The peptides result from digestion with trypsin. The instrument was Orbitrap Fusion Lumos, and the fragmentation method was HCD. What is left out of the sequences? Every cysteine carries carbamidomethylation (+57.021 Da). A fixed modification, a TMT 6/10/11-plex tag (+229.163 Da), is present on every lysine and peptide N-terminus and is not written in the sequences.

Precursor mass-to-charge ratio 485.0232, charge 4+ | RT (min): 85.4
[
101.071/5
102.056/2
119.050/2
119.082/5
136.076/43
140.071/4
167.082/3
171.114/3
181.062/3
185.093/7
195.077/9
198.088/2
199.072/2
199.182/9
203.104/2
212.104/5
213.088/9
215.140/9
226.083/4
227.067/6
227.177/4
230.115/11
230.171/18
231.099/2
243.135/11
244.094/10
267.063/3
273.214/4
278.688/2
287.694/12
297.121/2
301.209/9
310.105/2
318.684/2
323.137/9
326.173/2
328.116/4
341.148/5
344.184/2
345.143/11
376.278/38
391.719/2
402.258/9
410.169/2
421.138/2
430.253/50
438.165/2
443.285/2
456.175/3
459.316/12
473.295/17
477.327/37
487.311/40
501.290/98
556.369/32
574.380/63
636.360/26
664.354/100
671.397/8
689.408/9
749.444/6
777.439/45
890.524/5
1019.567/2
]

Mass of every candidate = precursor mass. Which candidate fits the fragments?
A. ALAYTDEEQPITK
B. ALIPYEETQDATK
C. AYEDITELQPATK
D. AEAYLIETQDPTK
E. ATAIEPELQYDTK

(D)
A count of matched b and y ions gives 4 for A, 3 for B, 3 for C, 12 for D and 5 for E.

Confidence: confident
Marked peaks: b4 664.354, b3 501.290, y3 574.380, b2 430.253, b5 777.439, Imm-Y 136.076, y1 376.278, y2 477.327, y3-H2O 556.369, a4 636.360, whole tag 230.171, a3 473.295, y3++ 287.694, y2-H2O 459.316, int TQD 345.143, int TQ 230.115, int IE 243.135, int QD 244.094, a2 402.258, y4 689.408, int LI-CO 199.182, b1 301.209, int DP 213.088, int IE-CO 215.140, y4-H2O 671.397, int DP-CO 185.093, a5 749.444, b6 890.524, int QDP 341.148, int TQ-H2O 212.104, Imm-Q 101.071, int LI 227.177, a1 273.214, y3-H2O++ 278.688, b7 1019.567, Imm-E 102.056, int IET 344.184, int ET-CO 203.104, int ET 231.099, int IET-H2O 326.173